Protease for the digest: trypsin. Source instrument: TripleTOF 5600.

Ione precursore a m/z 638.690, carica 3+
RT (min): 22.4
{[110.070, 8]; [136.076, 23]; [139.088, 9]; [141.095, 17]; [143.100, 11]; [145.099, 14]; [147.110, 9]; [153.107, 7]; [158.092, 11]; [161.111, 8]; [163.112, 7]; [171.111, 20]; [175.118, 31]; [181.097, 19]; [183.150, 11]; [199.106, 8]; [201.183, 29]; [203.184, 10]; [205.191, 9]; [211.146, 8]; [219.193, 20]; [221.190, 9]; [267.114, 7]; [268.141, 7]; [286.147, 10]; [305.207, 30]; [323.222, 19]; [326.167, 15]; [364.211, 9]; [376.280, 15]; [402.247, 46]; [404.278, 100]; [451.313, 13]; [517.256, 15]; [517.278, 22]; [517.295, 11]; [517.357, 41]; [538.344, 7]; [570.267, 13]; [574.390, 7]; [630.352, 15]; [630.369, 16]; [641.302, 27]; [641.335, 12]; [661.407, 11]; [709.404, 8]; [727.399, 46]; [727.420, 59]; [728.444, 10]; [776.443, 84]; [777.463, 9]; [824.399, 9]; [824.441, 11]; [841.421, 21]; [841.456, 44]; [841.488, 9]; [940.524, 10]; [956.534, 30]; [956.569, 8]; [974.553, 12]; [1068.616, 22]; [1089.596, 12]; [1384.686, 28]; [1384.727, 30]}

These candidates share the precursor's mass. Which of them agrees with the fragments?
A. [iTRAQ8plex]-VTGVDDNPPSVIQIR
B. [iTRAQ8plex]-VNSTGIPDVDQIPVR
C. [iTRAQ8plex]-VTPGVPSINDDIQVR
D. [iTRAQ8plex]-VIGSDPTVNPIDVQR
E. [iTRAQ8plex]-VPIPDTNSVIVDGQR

Selected: D, [iTRAQ8plex]-VIGSDPTVNPIDVQR. b and y ions with a match: 4 for A, 4 for B, 4 for C, 14 for D and 2 for E.

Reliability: 0.99
Assigned peaks: 158.092: y1-NH3, 175.118: y1, 181.097: int. PT-H2O, 183.150: int. PI-CO, 199.106: int. PT, 211.146: int. PI, 286.147: y2-NH3, 364.211: y6++, 376.280: a1, 402.247: y3, 404.278: b1, 517.278: y4, 517.357: b2, 574.390: b3, 630.352: y5, 661.407: b4, 709.404: y6-H2O, 727.420: y6, 776.443: b5, 824.441: y7-NH3, 841.456: y7, 940.524: y8, 956.534: b7-H2O, 974.553: b7